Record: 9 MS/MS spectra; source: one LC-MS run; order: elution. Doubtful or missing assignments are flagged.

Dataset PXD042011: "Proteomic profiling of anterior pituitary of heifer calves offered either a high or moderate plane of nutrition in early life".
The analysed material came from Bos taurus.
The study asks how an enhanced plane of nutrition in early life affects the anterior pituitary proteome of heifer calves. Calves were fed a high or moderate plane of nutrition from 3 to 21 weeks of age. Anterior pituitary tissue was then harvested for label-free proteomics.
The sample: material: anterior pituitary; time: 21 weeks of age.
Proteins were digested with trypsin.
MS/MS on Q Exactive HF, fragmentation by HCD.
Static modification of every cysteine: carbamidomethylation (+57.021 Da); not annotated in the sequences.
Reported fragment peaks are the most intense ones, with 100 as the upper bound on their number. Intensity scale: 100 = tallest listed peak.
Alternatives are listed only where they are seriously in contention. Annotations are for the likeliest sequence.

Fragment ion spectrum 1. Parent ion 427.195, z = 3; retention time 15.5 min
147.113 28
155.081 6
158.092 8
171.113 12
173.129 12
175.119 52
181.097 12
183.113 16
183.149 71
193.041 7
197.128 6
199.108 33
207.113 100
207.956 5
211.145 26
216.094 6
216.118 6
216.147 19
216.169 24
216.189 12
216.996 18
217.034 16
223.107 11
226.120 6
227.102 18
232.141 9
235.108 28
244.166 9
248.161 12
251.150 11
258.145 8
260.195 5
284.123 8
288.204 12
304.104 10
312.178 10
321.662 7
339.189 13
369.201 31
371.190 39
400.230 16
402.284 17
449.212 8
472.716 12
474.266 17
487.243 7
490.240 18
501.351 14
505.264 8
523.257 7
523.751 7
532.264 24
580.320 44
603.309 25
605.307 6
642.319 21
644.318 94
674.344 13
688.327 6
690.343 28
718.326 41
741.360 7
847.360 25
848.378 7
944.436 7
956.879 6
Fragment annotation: 175.119 [y(1) +R], 312.178 [y(2) +H], 369.201 [y(3) +G], 532.264 [y(4) +Y], 718.326 [y(6) +GE], 847.360 [y(7) +E], 944.436 [y(8) +P], 472.716 [y(8)^2], 235.108 [b(2) +AY], 158.092 [y(1)-NH3], 207.113 [a(2)], 284.123 [int(PEG)]
Proposed peptide: AYTPEGEYGHR - 0.99

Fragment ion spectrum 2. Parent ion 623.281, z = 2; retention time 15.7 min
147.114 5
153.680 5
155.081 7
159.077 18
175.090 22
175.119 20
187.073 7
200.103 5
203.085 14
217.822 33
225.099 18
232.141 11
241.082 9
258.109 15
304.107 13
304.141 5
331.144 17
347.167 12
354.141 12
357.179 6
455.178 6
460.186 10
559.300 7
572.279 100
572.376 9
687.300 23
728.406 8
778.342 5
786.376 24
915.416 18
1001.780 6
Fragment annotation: 175.119 [y(1) +R], 347.167 [y(3) +GD], 572.279 [y(5) +PQ], 687.300 [y(6) +D], 786.376 [y(7) +V], 915.416 [y(8) +E], 203.085 [b(2) +MA], 331.144 [b(3) +Q], 460.186 [b(4) +E], 175.090 [a(2)], 200.103 [int(AQ)], 258.109 [int(QE)], 357.179 [int(QEV)]
Proposed peptide: MAQEVDPQGDR - 0.99

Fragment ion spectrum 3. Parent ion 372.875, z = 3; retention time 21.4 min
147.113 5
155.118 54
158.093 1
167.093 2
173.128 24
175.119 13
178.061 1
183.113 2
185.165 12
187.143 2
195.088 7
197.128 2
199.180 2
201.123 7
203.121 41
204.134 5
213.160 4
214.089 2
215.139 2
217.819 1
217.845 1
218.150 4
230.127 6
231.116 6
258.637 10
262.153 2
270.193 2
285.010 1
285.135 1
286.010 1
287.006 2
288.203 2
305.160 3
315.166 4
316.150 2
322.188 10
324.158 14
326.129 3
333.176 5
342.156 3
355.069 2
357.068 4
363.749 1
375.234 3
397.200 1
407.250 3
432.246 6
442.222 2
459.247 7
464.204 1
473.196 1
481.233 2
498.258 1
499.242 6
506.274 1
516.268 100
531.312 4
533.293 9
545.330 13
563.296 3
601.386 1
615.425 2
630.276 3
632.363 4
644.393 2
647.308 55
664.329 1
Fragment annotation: 175.119 [y(1) +R], 262.153 [y(2) +S], 375.234 [y(3) +L], 506.274 [y(4) +M], 563.296 [y(5) +G], 270.193 [b(2) +IR], 407.250 [b(3) +H], 158.093 [y(1)-NH3]
Proposed peptide: IRHFGMLSR - 0.90

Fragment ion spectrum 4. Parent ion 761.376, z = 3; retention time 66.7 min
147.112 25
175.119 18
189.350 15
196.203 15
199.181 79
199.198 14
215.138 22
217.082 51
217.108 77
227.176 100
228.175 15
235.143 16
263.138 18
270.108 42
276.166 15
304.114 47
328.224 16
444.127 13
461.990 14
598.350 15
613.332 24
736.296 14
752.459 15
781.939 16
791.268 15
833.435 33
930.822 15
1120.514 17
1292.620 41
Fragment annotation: 175.119 [y(1) +R], 276.166 [y(2) +T], 613.332 [y(5) +HTV], 833.435 [y(7) +GY], 1292.620 [y(12)], 227.176 [b(2) +LL], 328.224 [b(3) +T], 199.181 [a(2)], 270.108 [int(PGD)]
Proposed peptide: LLTPGDYMVTASAEGYHTVTR - 0.90

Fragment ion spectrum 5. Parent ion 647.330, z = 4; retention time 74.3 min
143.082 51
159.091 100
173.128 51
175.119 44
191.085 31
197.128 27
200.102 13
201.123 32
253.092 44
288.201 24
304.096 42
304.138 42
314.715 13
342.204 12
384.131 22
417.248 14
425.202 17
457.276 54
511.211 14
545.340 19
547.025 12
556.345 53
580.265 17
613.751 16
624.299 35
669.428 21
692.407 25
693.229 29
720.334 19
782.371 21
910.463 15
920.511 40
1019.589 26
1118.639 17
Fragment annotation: 175.119 [y(1) +R], 417.248 [y(3) +IE], 545.340 [y(4) +K], 692.407 [y(5) +F], 920.511 [y(7) +DI], 1019.589 [y(8) +V], 1118.639 [y(9) +V], 613.751 [b(11)^2]
Proposed peptide: NTHATTHNAYDLEVVDIFKIER - 0.90

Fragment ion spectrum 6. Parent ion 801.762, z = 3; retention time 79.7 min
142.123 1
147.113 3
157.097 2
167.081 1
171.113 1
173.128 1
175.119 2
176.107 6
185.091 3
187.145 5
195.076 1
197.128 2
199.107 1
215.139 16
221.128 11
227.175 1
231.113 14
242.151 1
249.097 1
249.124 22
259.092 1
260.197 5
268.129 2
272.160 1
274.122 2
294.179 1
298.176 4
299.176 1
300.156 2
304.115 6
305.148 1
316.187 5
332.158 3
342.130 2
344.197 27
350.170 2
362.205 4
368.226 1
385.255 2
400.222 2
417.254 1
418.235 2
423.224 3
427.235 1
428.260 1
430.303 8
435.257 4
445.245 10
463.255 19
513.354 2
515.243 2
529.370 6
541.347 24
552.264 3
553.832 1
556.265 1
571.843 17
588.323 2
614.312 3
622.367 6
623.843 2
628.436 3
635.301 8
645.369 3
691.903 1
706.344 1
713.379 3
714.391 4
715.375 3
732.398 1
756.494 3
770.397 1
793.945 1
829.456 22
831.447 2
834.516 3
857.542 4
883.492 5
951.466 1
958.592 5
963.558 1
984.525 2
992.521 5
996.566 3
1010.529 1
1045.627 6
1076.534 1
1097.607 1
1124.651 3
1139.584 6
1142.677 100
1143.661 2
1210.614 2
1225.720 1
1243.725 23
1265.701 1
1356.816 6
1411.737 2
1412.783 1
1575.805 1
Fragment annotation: 175.119 [y(1) +R], 385.255 [y(3) +PI], 645.369 [y(5) +PY], 732.398 [y(6) +S], 829.456 [y(7) +P], 992.521 [y(8) +Y], 1139.584 [y(9) +F], 1210.614 [y(10) +A], 428.260 [b(4)], 541.347 [b(5) +I], 368.226 [b(7)^2 +PP], 834.516 [b(8) +V], 963.558 [b(9) +E], 1411.737 [b(13)], 714.391 [y(6)-H2O], 715.375 [y(6)-NH3], 588.323 [b(11)-H2O^2], 623.843 [b(12)-H2O^2]
Proposed peptide: RSALIPPVEETAFYPSPYPIR - 0.99

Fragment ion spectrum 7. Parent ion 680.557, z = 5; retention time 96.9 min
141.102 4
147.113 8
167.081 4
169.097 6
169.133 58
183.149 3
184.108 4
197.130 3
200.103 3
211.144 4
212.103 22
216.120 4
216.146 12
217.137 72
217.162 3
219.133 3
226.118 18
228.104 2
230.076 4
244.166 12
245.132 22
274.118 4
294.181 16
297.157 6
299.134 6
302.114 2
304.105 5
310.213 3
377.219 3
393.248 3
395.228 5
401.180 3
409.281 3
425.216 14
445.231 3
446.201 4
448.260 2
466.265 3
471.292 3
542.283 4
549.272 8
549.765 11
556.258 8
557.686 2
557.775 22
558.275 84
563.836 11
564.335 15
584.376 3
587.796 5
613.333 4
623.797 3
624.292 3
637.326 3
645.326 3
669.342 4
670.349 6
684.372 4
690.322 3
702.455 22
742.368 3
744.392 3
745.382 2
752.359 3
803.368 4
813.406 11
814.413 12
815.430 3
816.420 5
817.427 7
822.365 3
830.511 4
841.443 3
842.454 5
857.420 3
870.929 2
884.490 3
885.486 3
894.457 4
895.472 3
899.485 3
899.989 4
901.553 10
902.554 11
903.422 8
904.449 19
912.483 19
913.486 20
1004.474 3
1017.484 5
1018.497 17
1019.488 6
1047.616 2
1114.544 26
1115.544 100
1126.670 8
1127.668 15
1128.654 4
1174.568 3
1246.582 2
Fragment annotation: 147.113 [y(1) +K], 244.166 [y(2) +P], 471.292 [y(4) +QV], 584.376 [y(5) +I], 899.485 [y(16)^2], 445.231 [b(4)], 1004.474 [b(9)], 1174.568 [b(11) +LG], 587.796 [b(11)^2], 637.326 [b(12)^2 +V], 425.216 [b(12)^3], 857.420 [b(8)-H2O], 899.989 [y(16)^2 13C]
Proposed peptide: GHHILSETELGVNDVDTDVAHITFTLIQVPK - 0.90
Likely co-fragmented peptide: APPSIFAEVPQAQPVLVFK, 3+, precursor 680.05. Ions: 169.097 [b(2)], 294.181 [y(2)], 393.248 [y(3)], 466.265 [b(5)], 613.333 [b(6)], 684.372 [b(7)], 702.455 [y(6)], 830.511 [y(7)], 901.553 [y(8)], 912.483 [b(9)]

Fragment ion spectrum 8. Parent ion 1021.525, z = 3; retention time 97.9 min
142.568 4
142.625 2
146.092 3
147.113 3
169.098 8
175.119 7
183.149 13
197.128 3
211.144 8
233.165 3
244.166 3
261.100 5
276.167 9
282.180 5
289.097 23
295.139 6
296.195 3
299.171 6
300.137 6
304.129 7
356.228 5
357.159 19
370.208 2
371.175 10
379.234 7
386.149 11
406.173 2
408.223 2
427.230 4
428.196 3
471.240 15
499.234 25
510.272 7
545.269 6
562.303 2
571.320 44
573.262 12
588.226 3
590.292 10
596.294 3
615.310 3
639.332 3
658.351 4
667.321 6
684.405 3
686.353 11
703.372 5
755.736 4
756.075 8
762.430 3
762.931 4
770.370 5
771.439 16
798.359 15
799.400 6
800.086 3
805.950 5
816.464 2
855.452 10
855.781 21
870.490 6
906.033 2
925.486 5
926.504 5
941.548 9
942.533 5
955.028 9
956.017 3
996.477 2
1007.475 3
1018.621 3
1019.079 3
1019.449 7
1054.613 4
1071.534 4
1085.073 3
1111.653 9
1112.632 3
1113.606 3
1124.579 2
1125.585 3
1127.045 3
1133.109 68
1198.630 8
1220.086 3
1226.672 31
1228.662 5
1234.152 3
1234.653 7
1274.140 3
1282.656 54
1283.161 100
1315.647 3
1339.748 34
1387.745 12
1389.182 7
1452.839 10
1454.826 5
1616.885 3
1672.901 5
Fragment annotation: 175.119 [y(1) +R], 762.430 [y(13)^2], 805.950 [y(14)^2 +S], 926.504 [y(17)^2 +GAL], 955.028 [y(18)^2 +G], 1133.109 [y(21)^2 +PMQ], 1198.630 [y(22)^2 +M], 1234.152 [y(23)^2 +A], 1282.656 [y(24)^2 +P], 1387.745 [y(26)^2 +PL], 289.097 [b(3) +AGC], 386.149 [b(4) +P], 499.234 [b(5) +L], 596.294 [b(6) +P], 667.321 [b(7) +A], 798.359 [b(8) +M], 1124.579 [y(21)-NH3^2], 1274.140 [y(24)-NH3^2], 1315.647 [b(26)-NH3^2], 261.100 [a(3)], 471.240 [a(5)], 639.332 [a(7)], 770.370 [a(8)], 282.180 [int(LPA)], 299.171 [int(GGAL)], 300.137 [int(PAM)], 357.159 [int(PMQ)], 371.175 [int(CPL)], 379.234 [int(PLPA)], 428.196 [int(GCPL)], 510.272 [int(PLPAM)], 762.931 [y(13)^2 13C], 1234.653 [y(23)^2 13C], 1283.161 [y(24)^2 13C]
Proposed peptide: AGCPLPAMPMQGGALSPEEELRAAVLQLR - 0.90

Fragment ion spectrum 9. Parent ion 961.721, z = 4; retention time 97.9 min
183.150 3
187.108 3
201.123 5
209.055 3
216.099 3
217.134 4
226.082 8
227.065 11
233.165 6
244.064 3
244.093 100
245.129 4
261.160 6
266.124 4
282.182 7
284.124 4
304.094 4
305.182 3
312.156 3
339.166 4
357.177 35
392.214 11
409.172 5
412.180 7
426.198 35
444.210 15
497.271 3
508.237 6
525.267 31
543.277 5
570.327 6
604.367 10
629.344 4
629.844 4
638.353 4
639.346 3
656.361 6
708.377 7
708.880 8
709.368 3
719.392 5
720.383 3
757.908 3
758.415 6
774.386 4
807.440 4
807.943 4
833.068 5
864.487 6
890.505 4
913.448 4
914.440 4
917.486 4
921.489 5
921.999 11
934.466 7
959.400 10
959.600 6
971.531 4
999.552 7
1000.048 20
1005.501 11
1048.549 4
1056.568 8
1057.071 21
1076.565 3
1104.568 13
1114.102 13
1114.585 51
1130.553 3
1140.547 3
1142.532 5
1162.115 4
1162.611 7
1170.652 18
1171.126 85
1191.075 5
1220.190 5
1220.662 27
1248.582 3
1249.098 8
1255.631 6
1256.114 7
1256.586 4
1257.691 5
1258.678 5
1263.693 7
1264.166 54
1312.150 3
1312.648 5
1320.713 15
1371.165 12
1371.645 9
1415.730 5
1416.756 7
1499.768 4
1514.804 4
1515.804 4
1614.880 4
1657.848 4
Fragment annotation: 774.386 [y(6)], 1130.553 [y(10)], 1248.582 [y(22)^2], 934.466 [b(8)], 1005.501 [b(9) +A], 1104.568 [b(10) +V], 245.129 [y(2)-NH3], 913.448 [y(8)-NH3], 1191.075 [y(21)-H2O^2], 1057.071 [b(19)-H2O^2], 1076.565 [a(10)]
Proposed peptide: VREFSVTDAVPFPISLVWSHDSEDAEGVHEVFSR - 0.60
Likely co-fragmented peptide: DQLSVLDNGVDIVVGTPGRLDDLVSTGK, 3+, precursor 961.51. Ions: 244.093 [b(2)], 305.182 [y(3)], 357.177 [b(3)], 392.214 [y(4)], 444.210 [b(4)], 543.277 [b(5)], 604.367 [y(6)], 656.361 [b(6)], 719.392 [y(7)]